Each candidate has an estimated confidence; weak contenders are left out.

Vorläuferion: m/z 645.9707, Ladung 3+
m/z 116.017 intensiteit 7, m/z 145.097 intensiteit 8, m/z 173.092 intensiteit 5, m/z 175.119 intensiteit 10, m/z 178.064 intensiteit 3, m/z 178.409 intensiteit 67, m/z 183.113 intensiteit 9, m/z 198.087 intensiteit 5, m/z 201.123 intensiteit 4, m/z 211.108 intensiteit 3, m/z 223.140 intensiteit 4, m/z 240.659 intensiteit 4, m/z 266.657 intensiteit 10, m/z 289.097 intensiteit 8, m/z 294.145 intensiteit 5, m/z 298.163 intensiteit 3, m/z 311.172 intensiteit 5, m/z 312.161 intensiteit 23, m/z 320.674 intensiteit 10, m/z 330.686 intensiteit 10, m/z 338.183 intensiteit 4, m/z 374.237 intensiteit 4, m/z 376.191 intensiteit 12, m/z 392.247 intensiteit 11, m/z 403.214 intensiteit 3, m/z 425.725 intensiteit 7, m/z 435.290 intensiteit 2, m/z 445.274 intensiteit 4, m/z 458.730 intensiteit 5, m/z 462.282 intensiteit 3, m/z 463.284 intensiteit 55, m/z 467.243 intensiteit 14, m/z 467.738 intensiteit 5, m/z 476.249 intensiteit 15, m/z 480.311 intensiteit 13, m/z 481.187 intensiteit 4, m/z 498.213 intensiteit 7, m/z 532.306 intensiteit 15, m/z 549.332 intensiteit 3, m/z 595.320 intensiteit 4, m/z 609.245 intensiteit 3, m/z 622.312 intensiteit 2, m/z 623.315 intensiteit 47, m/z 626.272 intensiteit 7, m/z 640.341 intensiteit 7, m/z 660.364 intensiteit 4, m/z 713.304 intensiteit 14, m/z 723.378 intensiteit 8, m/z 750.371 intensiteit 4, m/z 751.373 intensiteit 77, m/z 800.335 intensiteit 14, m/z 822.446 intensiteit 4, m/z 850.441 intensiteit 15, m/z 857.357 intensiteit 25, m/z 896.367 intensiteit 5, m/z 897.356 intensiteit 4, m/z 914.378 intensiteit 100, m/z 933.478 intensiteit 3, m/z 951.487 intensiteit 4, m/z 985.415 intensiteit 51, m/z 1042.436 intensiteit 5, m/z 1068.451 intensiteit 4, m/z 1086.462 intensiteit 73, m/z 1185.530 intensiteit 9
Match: [+304.2071]-SAC[+57.0215]QVTAGGSSQC[+57.0215]YR, high, 99%
PTMs: a TMTpro tag on the N-terminus, carbamidomethylation on C3 and carbamidomethylation on C13
Monoisotopic mass: 1934.8899 Da
Precursor error: +0.2 ppm
Cleavages seen: 14 of 14
Protein: Transcription termination factor 2 (TTF2, Q9UNY4)
Residues: 510-524
Order taken from the database: none
Marked peaks:
TA-CO internal 145.097
TA internal 173.092
y(1) 175.119
VT-H2O internal 183.113
VT internal 201.123
C[+57.0215]Q internal 289.097
y(2) 338.183
b(1) 392.247
a(2) 435.290
b(2)-H2O 445.274
b(2) 463.284
y(3)-NH3 481.187
y(3) 498.213
a(3) 595.320
y(4)-NH3 609.245
b(3) 623.315
y(4) 626.272
y(5) 713.304
a(4) 723.378
b(4) 751.373
y(6) 800.335
a(5) 822.446
b(5) 850.441
y(7) 857.357
y(8)-H2O 896.367
y(8)-NH3 897.356
y(8) 914.378
b(6)-H2O 933.478
b(6) 951.487
y(9) 985.415
y(10)-H2O 1068.451
y(10) 1086.462
y(11) 1185.530

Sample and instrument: Sample: Homo sapiens. Sample conditions: strain: HCT116; material: cell lysate; extract: soluble fraction after 48-58 °C heat gradient; multiplexed treatments: water control, O-acetyl-ADP-ribose, ADP-ribose, nicotinamide, NAD, AMP (1 mM each). Digestion of the proteins employed trypsin. Spectra were recorded on Orbitrap Fusion Lumos using HCD fragmentation.